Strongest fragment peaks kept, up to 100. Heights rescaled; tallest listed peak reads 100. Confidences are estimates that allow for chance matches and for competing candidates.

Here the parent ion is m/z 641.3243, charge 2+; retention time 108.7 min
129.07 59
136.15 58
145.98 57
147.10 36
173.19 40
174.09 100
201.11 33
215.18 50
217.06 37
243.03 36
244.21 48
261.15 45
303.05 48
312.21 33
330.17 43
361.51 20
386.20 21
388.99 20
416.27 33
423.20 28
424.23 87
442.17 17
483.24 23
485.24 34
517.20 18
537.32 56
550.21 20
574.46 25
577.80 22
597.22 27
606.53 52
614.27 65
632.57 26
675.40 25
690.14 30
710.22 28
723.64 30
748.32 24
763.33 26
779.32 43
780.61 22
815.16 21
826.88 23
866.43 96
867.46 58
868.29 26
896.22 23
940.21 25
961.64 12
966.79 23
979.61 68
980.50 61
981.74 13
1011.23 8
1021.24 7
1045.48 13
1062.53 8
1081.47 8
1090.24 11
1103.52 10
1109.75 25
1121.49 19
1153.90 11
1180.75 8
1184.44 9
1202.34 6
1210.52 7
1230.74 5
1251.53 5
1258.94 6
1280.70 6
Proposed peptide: [Acetyl]-MELSELLYNK
Confidence: near certain, 99%
Mods: acetylation on the N-terminus
Molecular formula: C57H92N12O19S
Theoretical neutral mass: 1280.6322 Da
Intensity explained: 43%
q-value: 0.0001
Precursor neutral mass: 1280.634 Da
Order not fixed by the main ion series: E5-L6, N9-K10
Identified fragments: 261.15 [y2], 424.23 [y3], 537.32 [y4], 779.32 [y6], 866.43 [y7], 979.61 [y8], 174.09 [b1], 303.05 [b2], 416.27 [b3], 129.07 [y1-H2O], 485.24 [b4-H2O], 614.27 [b5-H2O], 145.98 [a1], 632.57 [prec-H2O 2+], 136.15 [imm. Y], 867.46 [y7 M+1]

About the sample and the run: Material from Xenopus laevis was analysed. Conditions of this sample: material: egg extract; extract: biotinylated H3.3 N-terminal tail peptide pull-down, streptavidin beads. Digestion enzyme: trypsin. Spectra were recorded on Orbitrap Fusion using HCD fragmentation. Fragment tolerance: 0.5 m/z.